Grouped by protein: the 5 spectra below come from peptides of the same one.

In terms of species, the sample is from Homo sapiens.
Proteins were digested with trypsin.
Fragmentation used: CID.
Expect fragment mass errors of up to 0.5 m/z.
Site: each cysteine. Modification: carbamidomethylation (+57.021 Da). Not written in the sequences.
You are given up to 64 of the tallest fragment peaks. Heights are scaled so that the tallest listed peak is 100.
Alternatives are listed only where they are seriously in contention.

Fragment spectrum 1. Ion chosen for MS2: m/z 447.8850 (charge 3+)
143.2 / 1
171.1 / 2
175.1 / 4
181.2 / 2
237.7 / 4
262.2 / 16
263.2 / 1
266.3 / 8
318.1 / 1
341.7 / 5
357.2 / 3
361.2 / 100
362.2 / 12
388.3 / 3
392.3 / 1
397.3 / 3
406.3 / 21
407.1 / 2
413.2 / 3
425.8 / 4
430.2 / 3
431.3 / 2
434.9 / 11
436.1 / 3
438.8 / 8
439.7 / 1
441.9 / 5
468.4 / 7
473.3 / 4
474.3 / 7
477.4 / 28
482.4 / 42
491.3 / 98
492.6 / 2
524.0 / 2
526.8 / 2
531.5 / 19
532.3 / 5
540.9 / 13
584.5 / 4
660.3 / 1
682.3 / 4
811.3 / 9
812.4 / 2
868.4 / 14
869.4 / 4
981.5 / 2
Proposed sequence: GTHPSSDEGIVSR
Probability correct: 99%
Competing matches: n/a
Annotated peaks: y(1) = 175.1; y(3) 2+ = 181.2; y(4) 2+ = 237.7; y(2) = 262.2; y(5) 2+ = 266.3; b(7) 2+ = 341.7; y(3) = 361.2; y(3) 13C = 362.2; y(7) 2+ = 388.3; b(8)-H2O 2+ = 397.3; b(8) 2+ = 406.3; b(9)-H2O 2+ = 425.8; b(9) 2+ = 434.9; prec-H2O 3+ = 441.9; y(4) = 474.3; b(10)-H2O 2+ = 482.4; b(10) 2+ = 491.3; y(10) 2+ = 524.0; y(5) = 531.5; y(5) 13C = 532.3; b(11) 2+ = 540.9; b(12) 2+ = 584.5; y(6) = 660.3; b(7) = 682.3; b(8) = 811.3; b(8) 13C = 812.4; b(9) = 868.4; b(9) 13C = 869.4; b(10) = 981.5

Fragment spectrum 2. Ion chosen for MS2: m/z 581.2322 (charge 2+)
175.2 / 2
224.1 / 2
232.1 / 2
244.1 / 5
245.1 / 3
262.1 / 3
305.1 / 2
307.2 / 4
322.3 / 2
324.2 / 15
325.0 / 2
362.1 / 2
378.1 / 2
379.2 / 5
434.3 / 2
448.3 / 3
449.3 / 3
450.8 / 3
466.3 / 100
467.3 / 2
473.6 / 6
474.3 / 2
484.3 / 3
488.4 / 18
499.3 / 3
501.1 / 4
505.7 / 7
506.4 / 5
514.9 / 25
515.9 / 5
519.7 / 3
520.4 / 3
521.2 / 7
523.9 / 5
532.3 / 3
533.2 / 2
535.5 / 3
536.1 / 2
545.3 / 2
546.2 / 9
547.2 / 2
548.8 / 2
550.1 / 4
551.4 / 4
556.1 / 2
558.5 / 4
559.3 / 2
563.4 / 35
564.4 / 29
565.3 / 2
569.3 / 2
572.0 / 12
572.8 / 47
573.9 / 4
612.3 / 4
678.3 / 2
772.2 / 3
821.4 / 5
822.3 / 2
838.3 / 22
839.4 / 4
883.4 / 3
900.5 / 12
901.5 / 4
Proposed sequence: WHCQCKQD
Probability correct: 99%
Competing matches: n/a
Annotated peaks: y(2)-H2O = 244.1; y(2) = 262.1; b(2) = 324.2; b(3)-H2O = 466.3; b(3)-H2O 13C = 467.3; b(3) = 484.3; y(7) 2+ = 488.4; b(7) 2+ = 514.9; y(4)-H2O = 532.3; y(4) = 550.1; prec-H2O 2+ = 572.0; b(4) = 612.3; y(5) = 678.3; b(5) = 772.2; y(6) = 838.3; y(6) 13C = 839.4; b(6)-NH3 = 883.4; b(6) = 900.5; b(6) 13C = 901.5

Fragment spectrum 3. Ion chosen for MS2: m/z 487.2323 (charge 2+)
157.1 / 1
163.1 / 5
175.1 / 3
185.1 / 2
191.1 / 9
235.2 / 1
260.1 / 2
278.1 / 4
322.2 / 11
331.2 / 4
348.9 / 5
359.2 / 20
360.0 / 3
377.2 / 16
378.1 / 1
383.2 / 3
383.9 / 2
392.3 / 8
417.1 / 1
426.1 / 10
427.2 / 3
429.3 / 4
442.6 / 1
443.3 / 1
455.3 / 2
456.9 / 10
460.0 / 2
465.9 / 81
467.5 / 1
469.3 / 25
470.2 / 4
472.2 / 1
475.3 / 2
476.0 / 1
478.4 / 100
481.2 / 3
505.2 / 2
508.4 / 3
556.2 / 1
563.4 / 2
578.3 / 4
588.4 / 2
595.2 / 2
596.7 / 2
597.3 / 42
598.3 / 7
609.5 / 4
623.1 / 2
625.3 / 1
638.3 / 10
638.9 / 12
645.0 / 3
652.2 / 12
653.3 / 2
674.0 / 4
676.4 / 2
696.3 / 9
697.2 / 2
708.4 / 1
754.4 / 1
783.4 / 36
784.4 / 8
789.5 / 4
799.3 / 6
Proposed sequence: [+43.0058]-FSVQM[+15.9949]FR
Probability correct: 90%
Competing matches: n/a
Annotated peaks: a(1) = 163.1; y(1) = 175.1; b(1) = 191.1; b(2)-H2O = 260.1; b(2) = 278.1; y(2) = 322.2; b(3)-H2O = 359.2; b(3)-H2O 13C = 360.0; b(3) = 377.2; b(3) 13C = 378.1; y(6) 2+ = 392.3; y(3) = 469.3; y(3) 13C = 470.2; prec-H2O 2+ = 478.4; b(4) = 505.2; y(4) = 597.3; y(4) 13C = 598.3; b(5) = 652.2; b(5) 13C = 653.3; y(5) = 696.3; y(5) 13C = 697.2; y(6) = 783.4; y(6) 13C = 784.4; b(6) = 799.3

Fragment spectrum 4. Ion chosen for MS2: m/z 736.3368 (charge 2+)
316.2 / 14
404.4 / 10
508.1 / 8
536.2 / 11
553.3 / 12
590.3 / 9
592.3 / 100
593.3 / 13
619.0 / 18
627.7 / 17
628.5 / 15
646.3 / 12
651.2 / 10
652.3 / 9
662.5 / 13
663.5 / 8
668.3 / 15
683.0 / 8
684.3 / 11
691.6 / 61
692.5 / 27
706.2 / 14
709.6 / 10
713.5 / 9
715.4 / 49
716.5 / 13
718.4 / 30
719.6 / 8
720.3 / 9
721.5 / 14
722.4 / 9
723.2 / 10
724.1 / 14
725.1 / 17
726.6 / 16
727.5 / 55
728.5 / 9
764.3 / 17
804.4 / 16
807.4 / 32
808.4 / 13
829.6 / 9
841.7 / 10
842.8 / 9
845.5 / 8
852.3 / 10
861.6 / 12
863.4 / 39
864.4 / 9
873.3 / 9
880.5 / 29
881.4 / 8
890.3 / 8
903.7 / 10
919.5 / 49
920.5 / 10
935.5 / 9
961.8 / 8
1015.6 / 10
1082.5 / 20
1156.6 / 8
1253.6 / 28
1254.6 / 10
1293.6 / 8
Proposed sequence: FAGNYDLVYLHC
Probability correct: 99%
Competing matches: n/a
Annotated peaks: y(2) = 316.2; b(5)-NH3 = 536.2; b(5) = 553.3; y(4) = 592.3; y(4) 13C = 593.3; b(6)-NH3 = 651.2; b(6) = 668.3; prec-H2O 2+ = 727.5; b(7)-NH3 = 764.3; y(6) = 804.4; b(8)-NH3 = 863.4; b(8)-NH3 13C = 864.4; b(8) = 880.5; b(8) 13C = 881.4; y(7) = 919.5; y(7) 13C = 920.5; y(8) = 1082.5; b(10) = 1156.6; y(10) = 1253.6; y(10) 13C = 1254.6; b(11) = 1293.6

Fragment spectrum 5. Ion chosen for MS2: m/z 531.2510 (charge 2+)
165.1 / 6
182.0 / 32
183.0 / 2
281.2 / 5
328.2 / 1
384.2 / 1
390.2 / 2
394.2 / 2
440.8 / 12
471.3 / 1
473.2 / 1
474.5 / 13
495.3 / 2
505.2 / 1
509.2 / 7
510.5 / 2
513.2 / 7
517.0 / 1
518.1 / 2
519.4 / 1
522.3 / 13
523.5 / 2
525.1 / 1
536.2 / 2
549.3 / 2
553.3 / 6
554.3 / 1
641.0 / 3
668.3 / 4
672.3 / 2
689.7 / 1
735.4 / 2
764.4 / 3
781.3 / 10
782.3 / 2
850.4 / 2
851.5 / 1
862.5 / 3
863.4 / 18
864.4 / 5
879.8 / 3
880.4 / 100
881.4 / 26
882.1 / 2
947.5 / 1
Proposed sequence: FAGNYDLVY
Probability correct: 99%
Competing matches: n/a
Annotated peaks: y(1)-NH3 = 165.1; y(1) = 182.0; y(2) = 281.2; b(4) = 390.2; y(3) = 394.2; y(4) = 509.2; prec-H2O 2+ = 522.3; b(5) = 553.3; b(5) 13C = 554.3; b(6) = 668.3; y(5) = 672.3; b(7)-NH3 = 764.4; b(7) = 781.3; b(7) 13C = 782.3; b(8)-H2O = 862.5; b(8)-NH3 = 863.4; b(8)-NH3 13C = 864.4; b(8) = 880.4; b(8) 13C = 881.4

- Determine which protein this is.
  Uromodulin (UMOD, P07911).

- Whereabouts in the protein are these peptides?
  GTHPSSDEGIVSR (233-245), WHCQCKQD (313-320), FSVQMFR (548-554), FAGNYDLVY (555-563), FAGNYDLVYLHC (555-566).

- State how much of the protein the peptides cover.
  40/640 residues (6%).